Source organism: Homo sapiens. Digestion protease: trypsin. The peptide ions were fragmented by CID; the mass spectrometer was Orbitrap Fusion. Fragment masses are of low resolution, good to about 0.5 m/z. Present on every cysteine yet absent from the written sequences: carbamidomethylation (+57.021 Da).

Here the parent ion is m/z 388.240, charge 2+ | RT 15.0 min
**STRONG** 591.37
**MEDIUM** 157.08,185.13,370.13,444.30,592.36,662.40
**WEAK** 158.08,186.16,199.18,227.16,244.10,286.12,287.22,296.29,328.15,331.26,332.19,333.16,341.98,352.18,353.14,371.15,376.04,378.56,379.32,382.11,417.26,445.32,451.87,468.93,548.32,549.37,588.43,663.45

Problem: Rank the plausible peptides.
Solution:
  IAFLSPK [0.99]

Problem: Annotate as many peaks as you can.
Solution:
ion	m/z
a2	157.08
b2	185.13
y5-H2O++	287.22
y5++	296.29
y3	331.26
prec-H2O++	379.32
y4	444.30
b4	445.32
y5	591.37
y5 M+1	592.36
y6	662.40
y6 M+1	663.45

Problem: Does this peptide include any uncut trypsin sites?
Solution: None present.

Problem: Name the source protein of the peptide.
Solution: Protein RER1 (RER1, O15258), residues 80 to 86.

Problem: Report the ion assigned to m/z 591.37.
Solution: m/z 591.37 is due to y5, that is, the last 5 residues (FLSPK), charge 1+.

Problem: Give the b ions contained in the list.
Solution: b2 and b4.